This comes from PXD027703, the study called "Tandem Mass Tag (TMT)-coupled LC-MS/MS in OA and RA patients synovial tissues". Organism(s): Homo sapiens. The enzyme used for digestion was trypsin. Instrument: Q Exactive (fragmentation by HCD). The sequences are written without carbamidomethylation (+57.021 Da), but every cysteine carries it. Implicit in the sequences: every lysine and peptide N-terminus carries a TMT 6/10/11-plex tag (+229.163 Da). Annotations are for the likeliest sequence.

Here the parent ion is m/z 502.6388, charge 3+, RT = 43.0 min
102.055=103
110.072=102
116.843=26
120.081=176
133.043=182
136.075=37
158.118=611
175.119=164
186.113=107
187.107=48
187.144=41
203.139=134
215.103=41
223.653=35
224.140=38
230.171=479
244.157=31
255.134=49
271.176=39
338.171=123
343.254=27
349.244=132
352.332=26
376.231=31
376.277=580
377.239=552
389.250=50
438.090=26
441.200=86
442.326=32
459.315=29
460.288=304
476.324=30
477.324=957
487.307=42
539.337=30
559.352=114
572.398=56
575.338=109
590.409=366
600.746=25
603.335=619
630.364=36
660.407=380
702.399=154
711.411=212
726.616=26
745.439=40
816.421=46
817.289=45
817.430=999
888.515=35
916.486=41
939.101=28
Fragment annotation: 376.277 = y1 | 477.324 = y2 | 590.409 = y3 | 377.239 = b1 | 603.335 = b3 | 702.399 = b4 | 817.430 = b5 | 459.315 = y2-H2O | 572.398 = y3-H2O | 349.244 = a1 | 575.338 = a3 | 187.107 = internal VD-CO | 215.103 = internal VD | 441.200 = internal PEVD | 102.055 = imm(E) | 120.081 = imm(F) | 230.171 = whole tag
Hits:
- FPEVDVLTK | very strong
Modified residues: only the fixed ones; Molecular formula: C65[13C]8H118N12[15N]2O19; Calculated mass: 1504.8907 Da; Error: +2.6 ppm; Intensity explained: 62%; Bond coverage: 7 of 8; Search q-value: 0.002; From protein: Apolipoprotein B-100 (APOB, P04114); Protein positions: 3791-3799; Taxon: Homo sapiens; Neutral mass: 1504.895 Da; Stretches of unproven order: P2-E3